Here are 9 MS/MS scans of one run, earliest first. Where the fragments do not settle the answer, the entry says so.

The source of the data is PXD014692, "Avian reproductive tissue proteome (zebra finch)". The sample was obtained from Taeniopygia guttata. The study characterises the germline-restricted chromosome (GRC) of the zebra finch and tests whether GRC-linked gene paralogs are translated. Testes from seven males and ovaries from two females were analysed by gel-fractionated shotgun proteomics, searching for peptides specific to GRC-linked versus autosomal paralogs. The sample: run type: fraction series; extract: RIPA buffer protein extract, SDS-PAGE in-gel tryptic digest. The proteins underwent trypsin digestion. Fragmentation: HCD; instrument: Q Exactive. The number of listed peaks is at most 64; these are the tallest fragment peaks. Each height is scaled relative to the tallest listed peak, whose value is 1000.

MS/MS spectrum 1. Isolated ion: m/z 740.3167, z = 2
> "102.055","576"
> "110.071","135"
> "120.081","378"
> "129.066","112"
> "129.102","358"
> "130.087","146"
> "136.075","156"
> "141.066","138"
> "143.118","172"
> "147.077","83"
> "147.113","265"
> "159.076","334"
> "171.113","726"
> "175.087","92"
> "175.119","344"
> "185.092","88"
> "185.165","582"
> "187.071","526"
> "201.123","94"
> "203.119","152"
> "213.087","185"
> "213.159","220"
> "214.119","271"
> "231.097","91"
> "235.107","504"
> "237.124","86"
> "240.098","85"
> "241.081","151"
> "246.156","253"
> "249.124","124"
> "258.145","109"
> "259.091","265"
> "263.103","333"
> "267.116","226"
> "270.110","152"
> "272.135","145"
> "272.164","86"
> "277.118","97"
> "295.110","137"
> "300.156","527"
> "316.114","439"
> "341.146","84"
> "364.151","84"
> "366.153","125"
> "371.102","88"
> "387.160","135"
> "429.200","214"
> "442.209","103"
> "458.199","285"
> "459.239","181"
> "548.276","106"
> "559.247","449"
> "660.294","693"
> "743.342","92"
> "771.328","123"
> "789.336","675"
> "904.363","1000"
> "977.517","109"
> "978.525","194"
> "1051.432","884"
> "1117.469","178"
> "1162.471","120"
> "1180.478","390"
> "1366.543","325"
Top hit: LGEEFDETTADD[Dehydrated]R
Conf.: strong
Also possible: none
Calculated mass: 1478.6161 Da
Precursor mass error: +1.8 ppm
Stretches of unproven order: none
Assigned peaks: 102.055 (E immonium), 120.081 (F immonium), 143.118 (a2), 159.076 (internal GE-CO), 171.113 (b2), 175.119 (y1), 187.071 (internal GE), 213.087 (internal ET-H2O), 231.097 (internal ET), 235.107 (internal FD-CO), 241.081 (internal EE-H2O), 249.124 (internal EF-CO), 259.091 (internal EE), 263.103 (internal FD), 272.135 (y2), 277.118 (internal EF), 300.156 (b3), 316.114 (internal GEE), 387.160 (y3), 429.200 (b4), 458.199 (y4), 559.247 (y5), 660.294 (y6), 771.328 (y7-H2O), 789.336 (y7), 904.363 (y8), 1051.432 (y9), 1162.471 (y10-H2O), 1180.478 (y10), 1366.543 (y12)

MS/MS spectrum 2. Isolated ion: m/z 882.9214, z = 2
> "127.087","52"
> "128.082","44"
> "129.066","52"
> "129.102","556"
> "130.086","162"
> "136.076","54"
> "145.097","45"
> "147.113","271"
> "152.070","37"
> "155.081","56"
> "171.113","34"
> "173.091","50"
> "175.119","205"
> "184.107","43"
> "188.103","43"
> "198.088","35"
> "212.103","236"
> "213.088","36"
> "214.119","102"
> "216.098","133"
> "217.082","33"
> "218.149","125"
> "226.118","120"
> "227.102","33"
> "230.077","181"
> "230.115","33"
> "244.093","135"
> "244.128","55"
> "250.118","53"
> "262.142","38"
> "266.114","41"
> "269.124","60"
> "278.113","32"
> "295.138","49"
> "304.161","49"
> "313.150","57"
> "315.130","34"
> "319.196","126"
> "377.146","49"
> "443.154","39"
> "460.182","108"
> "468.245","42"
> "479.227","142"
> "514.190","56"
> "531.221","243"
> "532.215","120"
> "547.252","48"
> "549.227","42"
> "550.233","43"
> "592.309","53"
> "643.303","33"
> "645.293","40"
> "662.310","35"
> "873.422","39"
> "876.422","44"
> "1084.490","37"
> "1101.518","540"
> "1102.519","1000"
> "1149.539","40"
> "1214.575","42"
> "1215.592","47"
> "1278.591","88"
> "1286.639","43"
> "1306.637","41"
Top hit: DNFTAIPEGTNGIEER selected as M+2
Conf.: strong
Also possible: none
Calculated mass: 1761.8170 Da
Organism: Taeniopygia guttata
Stretches of unproven order: D1-N2, T4-A5, P7-E14
Assigned peaks: 175.119 (y1), 230.077 (b2), 304.161 (y2), 377.146 (b3), 460.182 (b4-H2O), 531.221 (b5-H2O), 549.227 (b5), 550.233 (b5 13C), 645.293 (b6-NH3), 662.310 (b6), 1084.490 (y10-NH3), 1101.518 (y10), 1102.519 (y10 13C)

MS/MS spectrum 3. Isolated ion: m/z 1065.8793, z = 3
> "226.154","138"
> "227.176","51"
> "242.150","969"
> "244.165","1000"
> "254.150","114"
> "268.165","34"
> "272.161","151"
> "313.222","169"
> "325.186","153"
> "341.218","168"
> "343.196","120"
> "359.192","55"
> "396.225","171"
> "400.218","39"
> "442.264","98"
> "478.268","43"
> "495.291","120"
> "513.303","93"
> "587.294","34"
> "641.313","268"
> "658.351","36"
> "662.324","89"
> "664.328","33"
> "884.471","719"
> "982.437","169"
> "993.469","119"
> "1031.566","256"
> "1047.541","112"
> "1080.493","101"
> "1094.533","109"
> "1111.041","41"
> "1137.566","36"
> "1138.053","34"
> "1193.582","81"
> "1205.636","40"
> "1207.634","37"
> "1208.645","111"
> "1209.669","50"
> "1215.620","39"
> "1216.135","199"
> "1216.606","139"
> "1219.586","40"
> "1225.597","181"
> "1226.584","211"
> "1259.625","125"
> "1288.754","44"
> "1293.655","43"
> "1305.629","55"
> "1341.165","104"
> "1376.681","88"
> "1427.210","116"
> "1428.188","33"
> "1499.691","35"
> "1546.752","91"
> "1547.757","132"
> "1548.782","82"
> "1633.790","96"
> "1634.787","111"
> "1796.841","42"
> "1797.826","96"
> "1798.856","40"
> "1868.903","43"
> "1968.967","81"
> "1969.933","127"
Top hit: GIAVTAYSPLGSPNRPWAKPGEPTLMDDPR selected as M+2
Conf.: strong
Also possible: none
Calculated mass: 3192.6026 Da
Organism: Taeniopygia guttata
Stretches of unproven order: G1-A3, P9-L10, G11-W17, A18-R30
Assigned peaks: 242.150 (b3), 254.150 (internal AVT-H2O), 268.165 (internal PLG), 272.161 (internal AVT), 313.222 (a4), 341.218 (b4), 343.196 (internal AVTA), 442.264 (b5), 495.291 (b6-H2O), 513.303 (b6), 658.351 (b7-H2O), 884.471 (b17(2+)), 1111.041 (y20(2+)), 1215.620 (b24-H2O(2+)), 1216.135 (y22(2+)), 1259.625 (y23(2+)), 1341.165 (y24(2+)), 1376.681 (y25(2+)), 1427.210 (y26(2+))

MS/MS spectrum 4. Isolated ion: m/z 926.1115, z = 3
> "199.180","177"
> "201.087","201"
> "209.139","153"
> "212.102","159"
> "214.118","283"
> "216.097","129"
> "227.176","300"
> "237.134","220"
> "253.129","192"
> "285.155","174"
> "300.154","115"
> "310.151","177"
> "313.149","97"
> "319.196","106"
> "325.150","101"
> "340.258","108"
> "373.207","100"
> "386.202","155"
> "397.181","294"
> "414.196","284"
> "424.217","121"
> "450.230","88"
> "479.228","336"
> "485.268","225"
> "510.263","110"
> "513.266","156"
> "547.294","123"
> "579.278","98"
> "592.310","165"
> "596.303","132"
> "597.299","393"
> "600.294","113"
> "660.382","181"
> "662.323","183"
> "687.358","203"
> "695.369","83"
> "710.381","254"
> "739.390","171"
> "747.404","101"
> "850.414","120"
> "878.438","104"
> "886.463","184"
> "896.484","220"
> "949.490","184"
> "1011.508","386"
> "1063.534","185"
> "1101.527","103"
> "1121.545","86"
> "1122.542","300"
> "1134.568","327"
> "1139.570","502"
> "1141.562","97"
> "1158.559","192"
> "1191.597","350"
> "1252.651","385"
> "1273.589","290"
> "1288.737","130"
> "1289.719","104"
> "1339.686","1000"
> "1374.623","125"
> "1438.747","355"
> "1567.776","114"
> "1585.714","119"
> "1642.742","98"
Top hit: HVGPGVLSMANAGPNTN[Deamidated]GSQFFIC[Carbamidomethyl]TAK
Conf.: very strong
Also possible: none
Calculated mass: 2775.3109 Da
Precursor mass error: +0.6 ppm
Organism: Taeniopygia guttata
Stretches of unproven order: H1-V2, G3-V6, P14-N15, S19-Q20, T25-K27
Assigned peaks: 209.139 (a2), 212.102 (internal GPG), 237.134 (b2), 313.149 (internal PNT), 319.196 (y3), 479.228 (y4), 547.294 (b6), 592.310 (y5), 596.303 (b13(2+)), 660.382 (b7), 739.390 (y6), 747.404 (b8), 878.438 (b9), 886.463 (y7), 949.490 (b10), 1063.534 (b11), 1101.527 (y9), 1134.568 (b12), 1158.559 (y10), 1191.597 (b13), 1273.589 (y11), 1374.623 (y12), 1585.714 (y14), 1642.742 (y15)

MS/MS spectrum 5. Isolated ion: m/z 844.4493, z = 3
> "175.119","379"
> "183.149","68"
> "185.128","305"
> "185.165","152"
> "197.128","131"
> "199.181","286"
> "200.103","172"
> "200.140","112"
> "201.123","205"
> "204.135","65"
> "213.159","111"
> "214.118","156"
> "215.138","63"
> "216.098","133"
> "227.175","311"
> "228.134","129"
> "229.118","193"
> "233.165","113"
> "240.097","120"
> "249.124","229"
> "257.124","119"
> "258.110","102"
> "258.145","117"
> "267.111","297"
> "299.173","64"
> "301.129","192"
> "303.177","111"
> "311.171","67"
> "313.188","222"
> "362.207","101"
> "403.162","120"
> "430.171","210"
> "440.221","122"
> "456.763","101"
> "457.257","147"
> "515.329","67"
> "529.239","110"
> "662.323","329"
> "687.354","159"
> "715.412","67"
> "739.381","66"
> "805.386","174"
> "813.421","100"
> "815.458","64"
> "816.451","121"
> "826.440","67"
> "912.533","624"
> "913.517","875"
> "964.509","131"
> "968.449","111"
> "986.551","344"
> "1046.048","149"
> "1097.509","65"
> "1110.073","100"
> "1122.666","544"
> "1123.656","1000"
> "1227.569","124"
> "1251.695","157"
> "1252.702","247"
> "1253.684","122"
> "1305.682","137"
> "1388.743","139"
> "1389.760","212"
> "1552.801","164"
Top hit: LAQQYYLVYHEPIPTAQ[Deamidated]LVQR
Conf.: strong
Also possible: none
Calculated mass: 2530.3220 Da
Precursor mass error: +1.6 ppm
Organism: Taeniopygia guttata
Stretches of unproven order: L1-A2, Y6-L7, P12-I13, A16-Q17, L18-V19
Assigned peaks: 175.119 (y1), 185.128 (b2), 303.177 (y2), 313.188 (b3), 430.171 (internal YHE), 440.221 (internal YYL), 457.257 (y8(2+)), 515.329 (y4), 529.239 (internal VYHE), 715.412 (y6), 816.451 (y7), 826.440 (y14(2+)), 913.517 (y8), 964.509 (y16(2+)), 1046.048 (y17(2+)), 1110.073 (y18(2+)), 1123.656 (y10), 1252.702 (y11), 1389.760 (y12), 1552.801 (y13)

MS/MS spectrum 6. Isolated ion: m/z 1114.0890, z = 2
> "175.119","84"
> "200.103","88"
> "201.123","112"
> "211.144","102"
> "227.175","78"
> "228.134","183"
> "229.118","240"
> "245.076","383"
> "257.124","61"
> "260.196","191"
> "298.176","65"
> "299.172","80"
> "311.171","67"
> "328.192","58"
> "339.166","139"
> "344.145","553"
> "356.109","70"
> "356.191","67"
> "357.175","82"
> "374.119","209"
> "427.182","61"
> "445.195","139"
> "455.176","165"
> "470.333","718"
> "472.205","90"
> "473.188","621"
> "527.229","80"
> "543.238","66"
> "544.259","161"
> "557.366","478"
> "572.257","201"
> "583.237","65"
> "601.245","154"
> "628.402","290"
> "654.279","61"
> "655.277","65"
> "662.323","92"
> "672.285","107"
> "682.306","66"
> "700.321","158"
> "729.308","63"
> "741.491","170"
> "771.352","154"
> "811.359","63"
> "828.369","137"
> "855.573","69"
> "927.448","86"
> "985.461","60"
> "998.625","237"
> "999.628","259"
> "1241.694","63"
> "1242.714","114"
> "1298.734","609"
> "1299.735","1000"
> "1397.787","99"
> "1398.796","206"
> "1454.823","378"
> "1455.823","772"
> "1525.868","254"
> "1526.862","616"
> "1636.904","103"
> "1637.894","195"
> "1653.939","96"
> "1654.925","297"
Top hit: VEDEVQAGVGQDGSLLASPLLK selected as M+2
Conf.: very strong
Also possible: none
Calculated mass: 2224.1587 Da
Organism: Taeniopygia guttata
Stretches of unproven order: V1-E2, G10-D12, G13-L15, P19-L20, L21-K22
Assigned peaks: 200.103 (internal QA), 201.123 (a2), 211.144 (internal PL), 227.175 (internal LL), 228.134 (internal VQ), 229.118 (b2), 245.076 (internal ED), 257.124 (internal QAG), 260.196 (y2), 298.176 (internal SPL), 299.172 (internal VQA), 339.166 (internal EVQ-H2O), 344.145 (b3), 356.109 (internal EDE-H2O), 356.191 (internal VQAG), 357.175 (internal EVQ), 374.119 (internal EDE), 445.195 (a4), 455.176 (b4-H2O), 470.333 (y4), 472.205 (internal DEVQ), 473.188 (b4), 544.259 (a5), 557.366 (y5), 572.257 (b5), 628.402 (y6), 682.306 (b6-H2O), 700.321 (b6), 741.491 (y7), 771.352 (b7), 828.369 (b8), 927.448 (b9), 998.625 (y10), 999.628 (y10 13C), 1298.734 (y13), 1299.735 (y13 13C), 1397.787 (y14), 1398.796 (y14 13C), 1454.823 (y15), 1455.823 (y15 13C), 1525.868 (y16), 1526.862 (y16 13C), 1636.904 (y17-NH3), 1637.894 (y17-NH3 13C), 1653.939 (y17)

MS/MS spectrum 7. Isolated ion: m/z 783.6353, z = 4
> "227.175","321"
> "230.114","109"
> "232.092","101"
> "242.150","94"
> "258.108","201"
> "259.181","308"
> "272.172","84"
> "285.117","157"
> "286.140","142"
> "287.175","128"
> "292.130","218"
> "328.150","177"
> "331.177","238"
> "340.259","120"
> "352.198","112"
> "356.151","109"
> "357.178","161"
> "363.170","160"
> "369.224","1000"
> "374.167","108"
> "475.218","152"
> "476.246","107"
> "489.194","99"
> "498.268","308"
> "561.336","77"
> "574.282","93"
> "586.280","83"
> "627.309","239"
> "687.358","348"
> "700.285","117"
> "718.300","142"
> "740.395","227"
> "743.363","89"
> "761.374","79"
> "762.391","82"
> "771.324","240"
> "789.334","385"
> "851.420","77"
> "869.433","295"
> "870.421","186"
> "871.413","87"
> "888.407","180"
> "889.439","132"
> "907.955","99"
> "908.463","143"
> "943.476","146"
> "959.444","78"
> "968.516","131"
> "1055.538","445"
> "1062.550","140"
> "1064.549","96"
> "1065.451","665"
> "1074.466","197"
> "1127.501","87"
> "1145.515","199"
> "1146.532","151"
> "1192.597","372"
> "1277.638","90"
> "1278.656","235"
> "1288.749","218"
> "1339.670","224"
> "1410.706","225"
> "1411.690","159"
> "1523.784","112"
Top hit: SGSAADTQAVADAVAYQLAFHSVELEEPPR selected as M+2
Conf.: very strong
Also possible: none
Calculated mass: 3128.5051 Da
Organism: Taeniopygia guttata
Stretches of unproven order: G2-S3, T7-Q8, Y16-Q17, S22-V23, P29-R30
Assigned peaks: 230.114 (internal TQ), 232.092 (b3), 242.150 (internal QL), 258.108 (internal AAD), 272.172 (y2), 285.117 (b4-H2O), 286.140 (internal VAD), 292.130 (internal YQ), 352.198 (y3-NH3), 357.178 (internal AVAD), 369.224 (y3), 374.167 (b5), 476.246 (y8-NH3(2+)), 489.194 (b6), 498.268 (y4), 627.309 (y5), 700.285 (b8-H2O), 718.300 (b8), 740.395 (y6), 761.374 (y29(4+)), 762.391 (y13(2+)), 771.324 (b9-H2O), 789.334 (b9), 851.420 (y7-H2O), 869.433 (y7), 888.407 (b10), 907.955 (y15(2+)), 908.463 (y15(2+) 13C), 943.476 (y16(2+)), 959.444 (b11), 1055.538 (y9), 1074.466 (b12), 1127.501 (b13-H2O), 1145.515 (b13), 1192.597 (y10), 1339.670 (y11), 1410.706 (y12), 1523.784 (y13)

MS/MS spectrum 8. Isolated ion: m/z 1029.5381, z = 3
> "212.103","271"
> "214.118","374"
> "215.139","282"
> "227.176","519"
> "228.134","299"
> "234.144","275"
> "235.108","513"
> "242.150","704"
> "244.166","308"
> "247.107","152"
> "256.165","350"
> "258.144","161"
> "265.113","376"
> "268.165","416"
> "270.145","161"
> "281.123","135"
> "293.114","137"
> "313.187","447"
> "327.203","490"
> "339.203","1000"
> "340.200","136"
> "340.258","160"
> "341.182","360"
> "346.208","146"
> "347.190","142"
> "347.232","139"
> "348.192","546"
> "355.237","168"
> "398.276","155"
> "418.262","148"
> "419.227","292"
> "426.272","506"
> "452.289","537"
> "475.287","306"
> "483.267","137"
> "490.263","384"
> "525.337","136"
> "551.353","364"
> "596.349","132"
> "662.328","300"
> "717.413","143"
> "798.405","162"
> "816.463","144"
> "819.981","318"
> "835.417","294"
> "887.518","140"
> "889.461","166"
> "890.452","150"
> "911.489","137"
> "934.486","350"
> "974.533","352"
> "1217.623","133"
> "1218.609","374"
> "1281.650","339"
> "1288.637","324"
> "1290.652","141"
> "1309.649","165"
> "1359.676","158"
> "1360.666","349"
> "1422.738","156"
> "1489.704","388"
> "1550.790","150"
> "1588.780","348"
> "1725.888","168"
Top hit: AYLAALETLDN[Deamidated]GKPYAISYLVDLDMVVK
Conf.: weak
Also possible: none
Assigned peaks: 235.108 (b2), 348.192 (b3), 419.227 (b4), 490.263 (b5), 1281.650 (y11), 1290.652 (y23-NH3(2+)), 1725.888 (y15)

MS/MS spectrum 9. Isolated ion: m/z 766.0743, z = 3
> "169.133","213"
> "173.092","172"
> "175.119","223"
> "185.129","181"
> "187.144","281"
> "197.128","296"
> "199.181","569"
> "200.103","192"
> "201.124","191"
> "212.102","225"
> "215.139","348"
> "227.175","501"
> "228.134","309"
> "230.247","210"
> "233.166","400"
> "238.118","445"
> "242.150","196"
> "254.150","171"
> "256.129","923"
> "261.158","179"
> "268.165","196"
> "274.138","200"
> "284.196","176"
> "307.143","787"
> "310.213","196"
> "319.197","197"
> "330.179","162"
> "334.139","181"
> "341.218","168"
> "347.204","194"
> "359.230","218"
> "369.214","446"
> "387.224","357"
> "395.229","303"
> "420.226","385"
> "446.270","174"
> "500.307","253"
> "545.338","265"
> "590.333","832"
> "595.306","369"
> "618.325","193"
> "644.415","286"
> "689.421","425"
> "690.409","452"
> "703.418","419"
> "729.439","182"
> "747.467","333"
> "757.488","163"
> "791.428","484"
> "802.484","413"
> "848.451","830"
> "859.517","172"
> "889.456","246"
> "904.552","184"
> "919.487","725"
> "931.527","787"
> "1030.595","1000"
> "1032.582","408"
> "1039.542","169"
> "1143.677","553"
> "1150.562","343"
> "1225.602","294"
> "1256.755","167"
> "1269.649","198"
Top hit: GVAQYVQAFDALLAGPVAEFTK selected as M+1
Conf.: strong
Also possible: none
Calculated mass: 2294.1947 Da
Organism: Taeniopygia guttata
Stretches of unproven order: G1-A3, Q4-V6, Q7-A11, P16-V17, A18-E19, F20-K22
Assigned peaks: 228.134 (b3), 395.229 (y3), 590.333 (a6), 595.306 (y5), 618.325 (b6), 791.428 (y7), 848.451 (y8), 919.487 (y9), 1032.582 (y10), 1150.562 (b11)